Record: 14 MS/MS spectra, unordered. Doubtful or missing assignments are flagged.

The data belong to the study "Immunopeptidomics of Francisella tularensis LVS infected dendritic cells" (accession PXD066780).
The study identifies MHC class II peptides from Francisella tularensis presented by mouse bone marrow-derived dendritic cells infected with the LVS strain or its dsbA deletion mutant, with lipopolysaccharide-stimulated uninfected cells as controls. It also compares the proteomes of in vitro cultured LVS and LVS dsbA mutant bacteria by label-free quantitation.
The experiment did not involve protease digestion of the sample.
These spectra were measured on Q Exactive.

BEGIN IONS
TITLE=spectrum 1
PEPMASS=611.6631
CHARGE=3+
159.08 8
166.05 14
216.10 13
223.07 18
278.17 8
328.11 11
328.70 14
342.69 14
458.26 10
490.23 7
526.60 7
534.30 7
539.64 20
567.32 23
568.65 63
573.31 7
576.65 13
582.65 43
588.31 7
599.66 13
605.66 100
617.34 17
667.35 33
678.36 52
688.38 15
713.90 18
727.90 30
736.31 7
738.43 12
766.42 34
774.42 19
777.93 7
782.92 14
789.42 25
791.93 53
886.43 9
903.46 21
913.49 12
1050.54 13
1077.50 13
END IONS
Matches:
- QLNSQLFVGGTATRQRG (prob. 75%)
- SVGNLPPTPGPLGSTQITP (prob. 10%)
Different peptides fit this precursor.
Peak assignments (best match): GGT internal (216.10), parent-H2O^3 (605.66), y5 (617.34), b6-NH3 (667.35), y6 (688.38), y7 (789.42), y9-NH3 (886.43), y9 (903.46), b8-NH3 (913.49)

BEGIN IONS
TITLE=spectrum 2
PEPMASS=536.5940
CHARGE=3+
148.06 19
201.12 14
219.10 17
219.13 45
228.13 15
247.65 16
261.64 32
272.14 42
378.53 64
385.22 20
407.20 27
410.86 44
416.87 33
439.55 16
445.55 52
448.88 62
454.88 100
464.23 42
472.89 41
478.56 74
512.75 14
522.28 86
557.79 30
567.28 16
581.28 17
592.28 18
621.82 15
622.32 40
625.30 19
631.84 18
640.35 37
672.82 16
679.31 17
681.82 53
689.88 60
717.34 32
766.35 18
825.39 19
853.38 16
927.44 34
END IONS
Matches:
- RDLHYQNPHSNAVG (prob. 99%)
Peak assignments: y3-H2O (228.13), b4^2 (261.64), b2 (272.14), b3 (385.22), b6^2 (407.20), b7^2 (464.23), b8^2 (512.75), b4 (522.28), b9^2 (581.28), b11-H2O^2 (672.82), b11^2 (681.82), b12^2 (717.34), b7 (927.44)

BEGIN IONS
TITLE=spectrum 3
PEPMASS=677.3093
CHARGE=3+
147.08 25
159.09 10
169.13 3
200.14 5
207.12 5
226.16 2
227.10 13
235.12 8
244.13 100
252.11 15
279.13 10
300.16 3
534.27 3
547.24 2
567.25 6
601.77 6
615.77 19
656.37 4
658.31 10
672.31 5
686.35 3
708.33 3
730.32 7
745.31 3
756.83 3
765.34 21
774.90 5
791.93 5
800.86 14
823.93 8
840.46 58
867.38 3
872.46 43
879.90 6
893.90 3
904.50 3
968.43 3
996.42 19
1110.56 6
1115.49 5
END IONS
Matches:
- HNSEVYHEPHIADAWPQ (prob. 99%)
Peak assignments: y1 (147.08), W immonium (159.09), PH-CO internal (207.12), y2-NH3 (227.10), PH internal (235.12), y2 (244.13), b2 (252.11), IAD internal (300.16), PHIAD internal (534.27), b9^2 (547.24), b5 (567.25), b10^2 (615.77), b11^2 (672.31), b6 (730.32), b13-NH3^2 (756.83), b13^2 (765.34), b14^2 (800.86), b7 (867.38), b15^2 (893.90), a8 (968.43), b8 (996.42)

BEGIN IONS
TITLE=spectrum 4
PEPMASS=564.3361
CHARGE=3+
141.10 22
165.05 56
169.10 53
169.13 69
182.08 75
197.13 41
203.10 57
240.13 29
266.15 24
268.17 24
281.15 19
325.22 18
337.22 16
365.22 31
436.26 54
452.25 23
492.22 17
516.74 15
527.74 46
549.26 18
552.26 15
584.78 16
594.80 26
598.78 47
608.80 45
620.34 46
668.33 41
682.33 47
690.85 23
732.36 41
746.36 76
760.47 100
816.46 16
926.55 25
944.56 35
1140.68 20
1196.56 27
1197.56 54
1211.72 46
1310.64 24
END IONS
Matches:
- KPVPAAPVPSPVAPAPVP (prob. 90%)
Peak assignments: y2-H2O (197.13), b3 (325.22), y4-H2O (365.22), b8 (760.47), y9-H2O (816.46), b10-H2O (926.55), b10 (944.56), b12 (1140.68), b13 (1211.72)

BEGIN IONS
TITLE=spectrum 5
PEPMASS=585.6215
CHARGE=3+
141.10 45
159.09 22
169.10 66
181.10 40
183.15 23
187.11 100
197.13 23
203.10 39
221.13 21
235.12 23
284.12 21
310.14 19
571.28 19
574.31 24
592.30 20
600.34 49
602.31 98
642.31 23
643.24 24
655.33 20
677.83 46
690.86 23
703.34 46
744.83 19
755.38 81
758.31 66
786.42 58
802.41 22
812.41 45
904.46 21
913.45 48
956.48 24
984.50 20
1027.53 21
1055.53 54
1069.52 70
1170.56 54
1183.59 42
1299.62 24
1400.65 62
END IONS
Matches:
- APTETAWRAAQGNVDAP (prob. 99%)
Peak assignments: a2 (141.10), W immonium (159.09), b2 (169.10), y2 (187.11), y3-H2O (284.12), b6 (571.28), b11^2 (592.30), b13^2 (677.83), b8 (913.45), b9 (984.50), a10 (1027.53), b10 (1055.53), b11 (1183.59)

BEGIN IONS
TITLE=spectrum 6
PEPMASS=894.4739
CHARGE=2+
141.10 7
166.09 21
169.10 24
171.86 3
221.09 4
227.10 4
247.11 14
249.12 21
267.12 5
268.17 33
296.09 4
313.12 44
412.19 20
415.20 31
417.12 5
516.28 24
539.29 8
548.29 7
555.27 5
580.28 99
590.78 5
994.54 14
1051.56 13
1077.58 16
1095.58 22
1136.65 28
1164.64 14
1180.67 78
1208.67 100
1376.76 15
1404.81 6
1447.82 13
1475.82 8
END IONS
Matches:
- TPERLNSPVTIPAVM[+15.9949]F (prob. 90%)
Peak assignments: PA-CO internal (141.10), y1 (166.09), PA internal (169.10), PE internal (227.10), VM[+15.9949] internal (247.11), y2-CH4SO (249.12), PAV internal (268.17), y2 (313.12), y3 (412.19), PAVM[+15.9949] internal (415.20), y5-CH4SO (516.28), b10-H2O^2 (539.29), b10^2 (548.29), y5 (580.28), b9 (994.54), y10 (1077.58), b10 (1095.58), a11 (1180.67), b11 (1208.67), b13 (1376.76), a14 (1447.82), b14 (1475.82)

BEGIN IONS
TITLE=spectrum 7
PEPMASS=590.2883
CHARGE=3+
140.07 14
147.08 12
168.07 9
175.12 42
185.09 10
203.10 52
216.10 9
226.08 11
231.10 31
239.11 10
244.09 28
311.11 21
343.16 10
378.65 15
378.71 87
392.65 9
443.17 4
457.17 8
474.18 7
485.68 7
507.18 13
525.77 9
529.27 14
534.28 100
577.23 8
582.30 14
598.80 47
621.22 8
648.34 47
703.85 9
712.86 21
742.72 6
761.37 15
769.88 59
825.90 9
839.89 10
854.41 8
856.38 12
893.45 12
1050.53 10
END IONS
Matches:
- TENEVEPVDARPAADR (prob. 99%)
Peak assignments: y1 (175.12), a2 (203.10), EN-CO internal (216.10), EN-H2O internal (226.08), b2 (231.10), EN internal (244.09), NEV internal (343.16), y7^2 (378.71), b4 (474.18), y10-NH3^2 (525.77), y5 (529.27), y10^2 (534.28), y11^2 (598.80), y12^2 (648.34), y13-H2O^2 (703.85), y13^2 (712.86), y14-NH3^2 (761.37), y14^2 (769.88), y15-NH3^2 (825.90), y8-NH3 (854.41), y10-NH3 (1050.53)

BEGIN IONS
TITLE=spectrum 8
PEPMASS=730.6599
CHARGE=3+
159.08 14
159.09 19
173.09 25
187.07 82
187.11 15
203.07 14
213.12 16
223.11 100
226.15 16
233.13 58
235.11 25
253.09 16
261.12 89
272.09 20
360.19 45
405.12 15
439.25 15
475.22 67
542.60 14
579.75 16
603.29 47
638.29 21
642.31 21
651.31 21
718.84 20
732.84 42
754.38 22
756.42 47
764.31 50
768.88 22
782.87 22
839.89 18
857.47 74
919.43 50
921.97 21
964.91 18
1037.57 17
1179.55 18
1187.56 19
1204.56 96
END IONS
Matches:
- GEVPKHEYTYPYVDSSDFG (prob. 90%)
Peak assignments: a2 (159.08), b2 (187.07), y2 (223.11), PYV internal (360.19), DSSD internal (405.12), PYVD internal (475.22), b11-H2O^2 (642.31), b11^2 (651.31), b12^2 (732.84), b14^2 (839.89), b10 (1204.56)

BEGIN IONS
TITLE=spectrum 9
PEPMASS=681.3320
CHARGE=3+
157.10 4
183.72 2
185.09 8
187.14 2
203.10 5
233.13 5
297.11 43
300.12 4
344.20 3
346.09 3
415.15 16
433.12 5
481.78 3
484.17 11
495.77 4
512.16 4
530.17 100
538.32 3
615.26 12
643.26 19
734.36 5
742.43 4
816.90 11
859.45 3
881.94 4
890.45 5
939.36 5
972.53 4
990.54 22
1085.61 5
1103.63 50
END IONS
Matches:
- HKLSYLTFIPSDDDIYD (prob. 90%)
Peak assignments: y2 (297.11), PSD internal (300.12), DDD internal (346.09), PSDD internal (415.15), SDDD internal (433.12), b8^2 (495.77), PSDDD internal (530.17), PSDDDI internal (643.26), b6 (742.43), b14^2 (816.90), y8 (939.36), b8-H2O (972.53), b8 (990.54), b9-H2O (1085.61), b9 (1103.63)

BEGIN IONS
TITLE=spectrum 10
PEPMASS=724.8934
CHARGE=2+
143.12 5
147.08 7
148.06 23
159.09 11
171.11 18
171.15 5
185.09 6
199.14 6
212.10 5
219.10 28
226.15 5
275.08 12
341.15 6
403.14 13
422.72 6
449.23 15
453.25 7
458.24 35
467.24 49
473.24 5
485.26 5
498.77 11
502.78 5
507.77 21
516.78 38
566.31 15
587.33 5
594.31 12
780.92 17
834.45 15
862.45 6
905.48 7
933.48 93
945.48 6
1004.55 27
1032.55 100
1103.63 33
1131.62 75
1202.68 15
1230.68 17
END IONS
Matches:
- GPRYLSSTAVVVAE (prob. 99%)
Peak assignments: AV-CO internal (143.12), y1 (148.06), AV internal (171.11), VV-CO internal (171.15), VV internal (199.14), y2 (219.10), b8-H2O^2 (422.72), b9-H2O^2 (458.24), b9^2 (467.24), b10-H2O^2 (507.77), b10^2 (516.78), b11^2 (566.31), b5 (587.33), b8 (862.45), a9 (905.48), b9 (933.48), a10 (1004.55), b10 (1032.55), a11 (1103.63), b11 (1131.62), b12 (1230.68)

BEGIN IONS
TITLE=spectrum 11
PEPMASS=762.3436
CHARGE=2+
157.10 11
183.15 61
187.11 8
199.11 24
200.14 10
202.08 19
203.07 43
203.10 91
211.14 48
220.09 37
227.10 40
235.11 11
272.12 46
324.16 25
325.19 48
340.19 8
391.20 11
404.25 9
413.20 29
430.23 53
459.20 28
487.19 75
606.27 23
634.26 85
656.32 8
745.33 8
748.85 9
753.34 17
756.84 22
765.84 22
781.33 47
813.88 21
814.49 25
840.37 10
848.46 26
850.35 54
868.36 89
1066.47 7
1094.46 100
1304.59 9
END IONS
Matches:
- DAYHFFSPEPLNS (prob. 99%)
Peak assignments: PL-CO internal (183.15), PE-CO internal (199.11), y2-H2O (202.08), y2-NH3 (203.07), PL internal (211.14), y2 (220.09), PE internal (227.10), AY internal (235.11), PEP internal (324.16), PLN internal (325.19), EPL internal (340.19), y4-NH3 (413.20), y4 (430.23), a4 (459.20), b4 (487.19), a5 (606.27), b5 (634.26), y6 (656.32), parent-H2O^2 (753.34), b6 (781.33), a7 (840.37), b7-H2O (850.35), b7 (868.36), b9 (1094.46), b11 (1304.59)

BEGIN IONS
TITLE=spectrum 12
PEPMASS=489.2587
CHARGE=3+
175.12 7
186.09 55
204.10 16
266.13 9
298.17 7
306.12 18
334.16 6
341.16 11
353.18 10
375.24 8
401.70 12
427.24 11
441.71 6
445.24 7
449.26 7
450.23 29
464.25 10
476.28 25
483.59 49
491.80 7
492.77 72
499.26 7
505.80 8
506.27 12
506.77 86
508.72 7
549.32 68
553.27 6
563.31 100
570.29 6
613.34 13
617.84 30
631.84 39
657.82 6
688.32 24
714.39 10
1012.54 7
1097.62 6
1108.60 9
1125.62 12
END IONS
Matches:
- DRRYNPPIIHQG (prob. 99%)
Peak assignments: y2-H2O (186.09), y2 (204.10), HQ internal (266.13), y3 (341.16), b5^2 (353.18), b6^2 (401.70), b7-NH3^2 (441.71), b7^2 (450.23), parent-NH3^3 (483.59), b8^2 (506.77), b9^2 (563.31), b10^2 (631.84), b5-NH3 (688.32), b8 (1012.54), a9 (1097.62), b9-NH3 (1108.60), b9 (1125.62)

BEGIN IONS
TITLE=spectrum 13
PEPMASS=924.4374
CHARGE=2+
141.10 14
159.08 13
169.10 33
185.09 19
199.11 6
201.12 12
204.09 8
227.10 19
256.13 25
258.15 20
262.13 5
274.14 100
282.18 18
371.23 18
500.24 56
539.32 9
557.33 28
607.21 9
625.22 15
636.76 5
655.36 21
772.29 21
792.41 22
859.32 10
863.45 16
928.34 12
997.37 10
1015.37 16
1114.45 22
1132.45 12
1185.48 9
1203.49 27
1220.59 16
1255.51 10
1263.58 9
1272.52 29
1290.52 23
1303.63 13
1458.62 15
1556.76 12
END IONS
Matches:
- TGPALVSTEDFEVPMPSA (prob. 60%)
Peak assignments: b2 (159.08), b3 (256.13), y3 (274.14), PAL internal (282.18), ALVS internal (371.23), b6 (539.32), b15-H2O (1556.76)

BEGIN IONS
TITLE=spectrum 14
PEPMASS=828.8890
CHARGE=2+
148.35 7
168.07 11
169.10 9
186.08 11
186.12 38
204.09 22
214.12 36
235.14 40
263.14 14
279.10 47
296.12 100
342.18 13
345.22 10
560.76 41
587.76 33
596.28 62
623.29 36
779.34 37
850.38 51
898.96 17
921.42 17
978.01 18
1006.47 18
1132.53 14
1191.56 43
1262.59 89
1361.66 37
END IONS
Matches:
- NVQPHSGSQANAAVYN (prob. 90%)
Peak assignments: a2 (186.12), b2 (214.12), VY-CO internal (235.14), VY internal (263.14), y2-NH3 (279.10), y2 (296.12), b3 (342.18), b11^2 (560.76), b12-NH3^2 (587.76), b12^2 (596.28), b13-NH3^2 (623.29), b10 (1006.47), b12 (1191.56), b13 (1262.59), b14 (1361.66)